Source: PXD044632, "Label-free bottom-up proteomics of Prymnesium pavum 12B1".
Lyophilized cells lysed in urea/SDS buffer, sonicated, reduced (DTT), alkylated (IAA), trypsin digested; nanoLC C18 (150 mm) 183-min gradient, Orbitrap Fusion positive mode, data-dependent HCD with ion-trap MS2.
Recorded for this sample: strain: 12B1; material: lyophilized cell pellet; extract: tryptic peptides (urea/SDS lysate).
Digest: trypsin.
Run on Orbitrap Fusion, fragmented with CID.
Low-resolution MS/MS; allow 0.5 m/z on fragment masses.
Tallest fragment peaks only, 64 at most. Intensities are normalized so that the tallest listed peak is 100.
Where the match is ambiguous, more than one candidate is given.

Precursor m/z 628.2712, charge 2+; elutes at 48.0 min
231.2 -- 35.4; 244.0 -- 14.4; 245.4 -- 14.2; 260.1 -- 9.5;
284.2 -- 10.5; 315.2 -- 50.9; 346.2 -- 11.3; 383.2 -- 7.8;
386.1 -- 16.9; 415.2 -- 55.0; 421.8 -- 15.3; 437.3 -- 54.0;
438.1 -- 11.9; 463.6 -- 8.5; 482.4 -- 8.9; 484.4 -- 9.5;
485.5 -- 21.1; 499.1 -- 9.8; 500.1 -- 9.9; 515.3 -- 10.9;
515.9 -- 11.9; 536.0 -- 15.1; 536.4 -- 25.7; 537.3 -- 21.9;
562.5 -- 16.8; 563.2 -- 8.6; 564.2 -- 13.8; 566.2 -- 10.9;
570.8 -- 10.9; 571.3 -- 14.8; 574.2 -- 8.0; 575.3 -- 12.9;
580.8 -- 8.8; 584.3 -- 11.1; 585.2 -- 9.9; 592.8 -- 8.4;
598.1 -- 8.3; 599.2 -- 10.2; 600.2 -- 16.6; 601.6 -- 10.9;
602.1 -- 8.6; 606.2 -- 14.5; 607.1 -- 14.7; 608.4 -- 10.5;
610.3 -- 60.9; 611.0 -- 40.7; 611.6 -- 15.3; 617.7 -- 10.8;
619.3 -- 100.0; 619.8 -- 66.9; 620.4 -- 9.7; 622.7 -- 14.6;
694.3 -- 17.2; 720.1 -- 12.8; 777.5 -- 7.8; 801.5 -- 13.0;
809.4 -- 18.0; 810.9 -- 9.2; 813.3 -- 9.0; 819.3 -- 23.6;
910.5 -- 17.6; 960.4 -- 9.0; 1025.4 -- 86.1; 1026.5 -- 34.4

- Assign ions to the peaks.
  y3 437.3
y4 536.4
y6 694.3
y7 809.4
y8 910.5
y9 1025.4
b2 231.2
b3 346.2
b7 720.1
b8 819.3
parent-H2O^2 619.3
y3 13C 438.1
y9 13C 1026.5

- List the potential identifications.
  TEDTDSAVFDR 0.99

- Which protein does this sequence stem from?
  3-hydroxyacyl-CoA dehydrogenase (AB1Y20_015011, A0AB34JVU8), residues 182 to 192.

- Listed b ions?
  b2, b3, b7 and b8.

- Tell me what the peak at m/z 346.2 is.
  m/z: 346.2 | Ion: b3 | Description: the first 3 residues (TED), charge 1+

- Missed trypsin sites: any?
  Zero.